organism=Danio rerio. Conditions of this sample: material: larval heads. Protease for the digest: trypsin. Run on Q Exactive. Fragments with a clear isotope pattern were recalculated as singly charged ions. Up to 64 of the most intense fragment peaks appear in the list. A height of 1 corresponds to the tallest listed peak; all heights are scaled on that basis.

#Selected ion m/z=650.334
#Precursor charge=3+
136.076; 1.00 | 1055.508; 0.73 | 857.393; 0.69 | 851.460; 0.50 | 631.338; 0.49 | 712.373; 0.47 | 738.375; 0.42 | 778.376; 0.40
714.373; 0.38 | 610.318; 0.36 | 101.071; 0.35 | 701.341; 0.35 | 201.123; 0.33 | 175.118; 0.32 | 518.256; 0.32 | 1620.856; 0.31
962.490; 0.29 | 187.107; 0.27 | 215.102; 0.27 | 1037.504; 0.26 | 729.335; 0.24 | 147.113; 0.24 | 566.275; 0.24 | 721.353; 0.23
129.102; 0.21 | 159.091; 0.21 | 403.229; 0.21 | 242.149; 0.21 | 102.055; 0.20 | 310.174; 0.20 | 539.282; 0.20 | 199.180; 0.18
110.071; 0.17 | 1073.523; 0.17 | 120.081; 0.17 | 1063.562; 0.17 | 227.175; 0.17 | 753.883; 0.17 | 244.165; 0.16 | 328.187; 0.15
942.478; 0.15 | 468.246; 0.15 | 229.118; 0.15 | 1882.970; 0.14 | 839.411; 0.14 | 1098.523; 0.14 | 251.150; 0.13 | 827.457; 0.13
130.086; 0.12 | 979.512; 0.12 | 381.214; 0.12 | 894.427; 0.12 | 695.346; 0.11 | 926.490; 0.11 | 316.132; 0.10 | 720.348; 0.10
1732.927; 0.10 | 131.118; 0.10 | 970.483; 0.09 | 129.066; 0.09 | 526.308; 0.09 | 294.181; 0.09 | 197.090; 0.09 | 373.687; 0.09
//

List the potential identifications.
- IHPM(ox)AYQLQLQAASSFK	99%

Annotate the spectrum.
101.071 is imm. Q | 110.071 is imm. H | 120.081 is imm. F | 129.102 is y1-H2O+ | 130.086 is y1-NH3+ | 136.076 is imm. Y | 147.113 is y1+ | 251.150 is b2+ | 294.181 is y2+ | 316.132 is internal PM(ox)A | 381.214 is y3+ | 468.246 is y4+ | 539.282 is y5+ | 566.275 is b5+ | 610.318 is y6+ | 701.341 is a6+ | 721.353 is y7-NH3+ | 729.335 is b6+ | 738.375 is y7+ | 851.460 is y8+ | 857.393 is b7+ | 962.490 is y9-NH3+ | 970.483 is b8+ | 979.512 is y9+

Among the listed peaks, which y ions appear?
y1, y2, y3, y4, y5, y6, y7, y8 and y9.